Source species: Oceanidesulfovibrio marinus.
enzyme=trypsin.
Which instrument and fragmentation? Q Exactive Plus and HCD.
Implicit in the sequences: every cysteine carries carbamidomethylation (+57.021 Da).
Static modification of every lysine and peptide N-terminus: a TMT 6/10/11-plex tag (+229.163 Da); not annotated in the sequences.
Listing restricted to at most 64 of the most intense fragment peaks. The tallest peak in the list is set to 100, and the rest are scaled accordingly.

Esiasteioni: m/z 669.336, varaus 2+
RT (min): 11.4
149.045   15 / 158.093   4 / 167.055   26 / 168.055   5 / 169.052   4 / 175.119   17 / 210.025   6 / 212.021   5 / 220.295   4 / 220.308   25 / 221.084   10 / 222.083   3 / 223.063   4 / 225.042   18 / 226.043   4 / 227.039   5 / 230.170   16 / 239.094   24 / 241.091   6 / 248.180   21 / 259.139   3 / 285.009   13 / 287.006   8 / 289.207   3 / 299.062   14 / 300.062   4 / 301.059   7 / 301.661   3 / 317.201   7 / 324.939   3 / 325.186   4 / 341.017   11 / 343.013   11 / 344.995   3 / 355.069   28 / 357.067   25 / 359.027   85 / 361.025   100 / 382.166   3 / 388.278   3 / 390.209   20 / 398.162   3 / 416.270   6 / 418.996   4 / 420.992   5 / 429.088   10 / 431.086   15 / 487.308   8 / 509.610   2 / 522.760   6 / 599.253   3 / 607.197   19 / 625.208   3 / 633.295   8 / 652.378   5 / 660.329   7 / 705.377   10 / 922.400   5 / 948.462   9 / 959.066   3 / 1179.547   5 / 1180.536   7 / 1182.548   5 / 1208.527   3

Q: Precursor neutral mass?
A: Taking the proton mass 1.00728 off the m/z and then multiplying by 2 gives 1336.657 Da.

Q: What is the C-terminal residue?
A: R (arginine).

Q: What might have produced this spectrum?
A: SVAW[Dioxidation]QDNTR, 90%

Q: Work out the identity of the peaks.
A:
y3	390.209
y1	175.119
cleaved tag	230.170
b4	705.377
b6	948.462
y5	633.295
b3	487.308
precursor-H2O++	660.329
b1	317.201
b2	416.270
y7	922.400
y1-NH3	158.093
a2	388.278
a1	289.207
y2-NH3	259.139

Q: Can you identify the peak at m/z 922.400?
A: m/z 922.400 is y7: the last 7 residues (AWQDNTR), charge 1+.

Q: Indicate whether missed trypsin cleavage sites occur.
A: None were missed.

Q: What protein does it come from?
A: Glycosyltransferase family 4 protein (E8L03_13000, A0ABX6NGP7), residues 122 to 130; it is shared, with other genes numbering 1.